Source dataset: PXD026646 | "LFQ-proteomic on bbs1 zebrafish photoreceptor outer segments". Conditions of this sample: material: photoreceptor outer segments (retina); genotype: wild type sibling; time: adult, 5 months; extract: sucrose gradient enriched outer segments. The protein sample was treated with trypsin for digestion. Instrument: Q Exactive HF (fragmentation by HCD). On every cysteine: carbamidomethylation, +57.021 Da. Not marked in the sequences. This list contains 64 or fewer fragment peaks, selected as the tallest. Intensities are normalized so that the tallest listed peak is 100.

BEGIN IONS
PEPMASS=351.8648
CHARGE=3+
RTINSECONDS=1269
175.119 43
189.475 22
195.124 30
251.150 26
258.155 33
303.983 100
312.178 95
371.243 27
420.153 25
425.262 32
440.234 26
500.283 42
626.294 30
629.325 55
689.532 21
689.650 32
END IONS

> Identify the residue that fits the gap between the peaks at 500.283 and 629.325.
The distance between the peaks is 129.042, which fits the residue mass of glutamate (E), 129.043.

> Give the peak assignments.
175.119 y1+ | 251.150 internal-LH | 258.155 b2+ | 312.178 y2+ | 371.243 b3+ | 425.262 y3+ | 440.234 b7++ | 500.283 b4+ | 629.325 b5+

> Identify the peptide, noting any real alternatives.
1. TRLEELHR [very strong, 99%]

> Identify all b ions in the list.
b2, b3, b4, b5 and b7.

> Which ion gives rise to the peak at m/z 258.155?
The ion b2+ gives the peak at m/z 258.155; it corresponds to the first 2 residues (TR), charge 1+.

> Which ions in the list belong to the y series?
y1, y2 and y3.